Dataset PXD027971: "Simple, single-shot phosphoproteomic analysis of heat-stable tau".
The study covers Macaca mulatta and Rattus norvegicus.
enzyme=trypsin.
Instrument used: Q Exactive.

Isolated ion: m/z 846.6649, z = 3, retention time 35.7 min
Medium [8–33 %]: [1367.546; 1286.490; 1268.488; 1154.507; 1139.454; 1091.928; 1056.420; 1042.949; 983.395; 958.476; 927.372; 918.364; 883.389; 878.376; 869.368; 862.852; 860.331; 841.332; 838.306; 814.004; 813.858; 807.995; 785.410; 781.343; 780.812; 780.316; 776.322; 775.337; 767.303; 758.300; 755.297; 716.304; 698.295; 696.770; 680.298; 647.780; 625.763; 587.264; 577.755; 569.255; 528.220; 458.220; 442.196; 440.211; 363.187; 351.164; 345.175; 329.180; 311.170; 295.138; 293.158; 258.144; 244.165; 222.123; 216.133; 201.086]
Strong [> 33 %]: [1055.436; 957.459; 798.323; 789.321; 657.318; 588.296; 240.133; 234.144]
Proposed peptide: EKAEEEGGS[Phospho]EEEVGDKS[Phospho]PQESK (prob. 99%)
Molecular formula: C95H154N26O51P2
Calculated mass: 2536.9731 Da
Error: -0.1 ppm
Matched intensity: 60%
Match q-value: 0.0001
Protein's organism: Rattus norvegicus
Neutral mass: 2536.973 Da
Order not shown by the fragments: E1-K2, G7-E12, G14-D15, P18-Q19, S21-K22
Peak annotations:
  588.296 y5
  240.133 b2-H2O
  234.144 y2
  657.318 y6-H3PO4
  1055.436 y9
  957.459 y9-H3PO4
  329.180 b3
  1056.420 y19-H3PO4^2
  311.170 b3-H2O
  1091.928 y20-H3PO4^2
  814.004 parent-H3PO4^3
  1286.490 b12-H3PO4
  862.852 y16-H3PO4^2
  363.187 y3
  440.211 b4-H2O
  345.175 y3-H2O
  258.144 b2
  755.297 y6
  577.755 y10^2
  1154.507 y10
  698.295 b6-H2O
  458.220 b4
  569.255 b5-H2O
  528.220 y9^2
  927.372 y17-H3PO4^2
  442.196 y7^2
  883.389 y7
  201.086 internal AE
  216.133 y2-H2O
  587.264 b5
  716.304 b6
  785.410 y7-H3PO4